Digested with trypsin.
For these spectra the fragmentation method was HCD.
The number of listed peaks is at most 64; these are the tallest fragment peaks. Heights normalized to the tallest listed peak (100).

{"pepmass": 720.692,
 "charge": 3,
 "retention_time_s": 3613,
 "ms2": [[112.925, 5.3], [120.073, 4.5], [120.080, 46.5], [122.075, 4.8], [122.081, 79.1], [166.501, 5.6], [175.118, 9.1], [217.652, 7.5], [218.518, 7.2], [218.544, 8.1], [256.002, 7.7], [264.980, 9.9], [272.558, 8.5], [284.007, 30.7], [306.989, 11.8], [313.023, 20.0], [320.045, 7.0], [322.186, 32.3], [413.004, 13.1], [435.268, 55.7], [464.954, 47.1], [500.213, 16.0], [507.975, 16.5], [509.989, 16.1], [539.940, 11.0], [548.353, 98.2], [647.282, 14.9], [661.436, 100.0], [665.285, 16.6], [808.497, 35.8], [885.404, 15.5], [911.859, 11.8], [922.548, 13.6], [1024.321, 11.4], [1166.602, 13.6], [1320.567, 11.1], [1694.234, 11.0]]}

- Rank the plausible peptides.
  ELAGM[Oxidation]FLSEDENFLLLFR
Probability correct: 0.99

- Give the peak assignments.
  imm. F	120.080
y1	175.118
y2	322.186
y3	435.268
b5-H2O	500.213
y4	548.353
b6-H2O	647.282
y5	661.436
b6	665.285
y6	808.497
y7	922.548
y9	1166.602

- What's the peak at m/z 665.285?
  Assignment for m/z 665.285: b6, i.e. the first 6 residues (ELAGMF), charge 1+.

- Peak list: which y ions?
  y1, y2, y3, y4, y5, y6, y7 and y9.

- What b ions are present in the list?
  b6.

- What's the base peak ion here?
  m/z 661.436 is identified as y5, representing the last 5 residues (LLLFR), charge 1+.